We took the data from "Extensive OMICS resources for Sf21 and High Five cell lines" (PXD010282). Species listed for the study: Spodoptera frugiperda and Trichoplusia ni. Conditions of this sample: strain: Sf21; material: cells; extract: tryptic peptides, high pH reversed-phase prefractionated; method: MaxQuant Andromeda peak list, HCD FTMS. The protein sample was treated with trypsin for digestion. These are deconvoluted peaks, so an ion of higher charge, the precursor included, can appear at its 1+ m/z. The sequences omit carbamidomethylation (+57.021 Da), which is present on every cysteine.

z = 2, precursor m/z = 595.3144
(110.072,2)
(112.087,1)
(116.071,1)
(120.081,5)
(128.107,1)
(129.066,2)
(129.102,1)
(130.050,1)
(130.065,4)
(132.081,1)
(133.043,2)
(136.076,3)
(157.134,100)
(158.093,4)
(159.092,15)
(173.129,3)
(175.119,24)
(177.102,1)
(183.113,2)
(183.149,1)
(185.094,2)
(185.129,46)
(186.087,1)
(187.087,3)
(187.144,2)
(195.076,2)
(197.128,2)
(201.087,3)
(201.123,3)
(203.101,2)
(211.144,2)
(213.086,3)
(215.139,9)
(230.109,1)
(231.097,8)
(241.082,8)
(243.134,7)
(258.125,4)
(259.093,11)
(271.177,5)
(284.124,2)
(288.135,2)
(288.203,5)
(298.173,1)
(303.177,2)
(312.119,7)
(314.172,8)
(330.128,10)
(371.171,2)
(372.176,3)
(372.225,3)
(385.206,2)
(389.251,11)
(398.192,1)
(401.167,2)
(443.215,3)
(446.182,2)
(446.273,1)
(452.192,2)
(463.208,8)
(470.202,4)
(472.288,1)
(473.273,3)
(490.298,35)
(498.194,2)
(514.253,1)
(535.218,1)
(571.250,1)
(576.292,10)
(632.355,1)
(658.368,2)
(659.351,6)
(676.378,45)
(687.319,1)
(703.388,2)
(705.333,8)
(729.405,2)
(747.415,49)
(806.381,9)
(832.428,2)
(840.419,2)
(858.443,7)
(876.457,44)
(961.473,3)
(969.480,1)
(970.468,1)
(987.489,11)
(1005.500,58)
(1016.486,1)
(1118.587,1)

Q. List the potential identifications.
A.
1) ALEEAWTTLR, probability 0.99

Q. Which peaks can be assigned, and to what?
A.
m/z 175.119: y1
m/z 288.203: y2
m/z 389.251: y3
m/z 490.298: y4
m/z 676.378: y5
m/z 747.415: y6
m/z 876.457: y7
m/z 1005.500: y8
m/z 1118.587: y9
m/z 185.129: b2
m/z 314.172: b3
m/z 443.215: b4
m/z 514.253: b5
m/z 158.093: y1-NH3
m/z 271.177: y2-NH3
m/z 372.225: y3-NH3
m/z 472.288: y4-H2O
m/z 473.273: y4-NH3
m/z 658.368: y5-H2O
m/z 659.351: y5-NH3
m/z 729.405: y6-H2O
m/z 858.443: y7-H2O
m/z 987.489: y8-H2O
m/z 157.134: a2
m/z 187.144: internal TL-CO
m/z 197.128: internal TL-H2O
m/z 201.087: internal EA
m/z 203.101: internal TT
m/z 215.139: internal TL
m/z 231.097: internal EE-CO
m/z 241.082: internal EE-H2O
m/z 243.134: internal LE
m/z 258.125: internal AW
m/z 259.093: internal EE
m/z 288.135: internal WT
m/z 312.119: internal EEA-H2O
m/z 330.128: internal EEA
m/z 372.176: internal LEE
m/z 112.087: imm. R-NH3
m/z 159.092: imm. W

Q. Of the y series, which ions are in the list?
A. y1, y2, y3, y4, y5, y6, y7, y8 and y9.

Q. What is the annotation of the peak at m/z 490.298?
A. At m/z 490.298 the ion is y4, which denotes the last 4 residues (TTLR), charge 1+.

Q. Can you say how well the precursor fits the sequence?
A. Against the calculated m/z of 595.3142, the error is +0.3 ppm.

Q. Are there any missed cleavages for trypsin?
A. It has none.